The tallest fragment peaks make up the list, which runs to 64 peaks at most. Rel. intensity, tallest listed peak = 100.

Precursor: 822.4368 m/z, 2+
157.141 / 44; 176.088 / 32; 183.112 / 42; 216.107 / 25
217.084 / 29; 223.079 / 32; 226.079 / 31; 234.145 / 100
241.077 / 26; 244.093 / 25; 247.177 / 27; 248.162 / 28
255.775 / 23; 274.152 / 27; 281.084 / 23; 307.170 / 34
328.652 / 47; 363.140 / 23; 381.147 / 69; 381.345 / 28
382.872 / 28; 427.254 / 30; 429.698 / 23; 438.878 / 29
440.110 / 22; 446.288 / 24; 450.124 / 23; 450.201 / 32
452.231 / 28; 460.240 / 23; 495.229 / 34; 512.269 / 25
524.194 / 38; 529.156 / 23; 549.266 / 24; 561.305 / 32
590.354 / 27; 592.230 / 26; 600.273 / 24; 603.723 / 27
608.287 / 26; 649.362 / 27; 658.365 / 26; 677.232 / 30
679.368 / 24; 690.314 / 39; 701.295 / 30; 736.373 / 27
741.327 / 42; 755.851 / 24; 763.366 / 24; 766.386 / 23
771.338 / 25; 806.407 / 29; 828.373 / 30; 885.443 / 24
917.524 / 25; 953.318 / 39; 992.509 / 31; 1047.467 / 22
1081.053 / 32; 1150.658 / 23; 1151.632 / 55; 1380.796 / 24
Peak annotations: 234.145 [y2] | 381.147 [b4] | 590.354 [y6] | 608.287 [b6] | 771.338 [b7] | 363.140 [b4-H2O] | 1150.658 [y11]
Putative IDs:
1) AGHDINYVALSGVLSK	50%
Observed mass: 1642.859 Da

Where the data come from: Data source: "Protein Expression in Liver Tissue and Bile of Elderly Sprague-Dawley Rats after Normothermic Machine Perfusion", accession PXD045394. The material is from Rattus norvegicus. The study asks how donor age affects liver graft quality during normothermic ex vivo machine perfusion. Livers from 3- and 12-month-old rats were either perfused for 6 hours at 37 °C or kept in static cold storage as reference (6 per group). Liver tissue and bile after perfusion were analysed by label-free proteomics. Sample details: strain: Sprague-Dawley; material: liver tissue. Proteolytic enzyme: trypsin. These spectra were measured on impact II.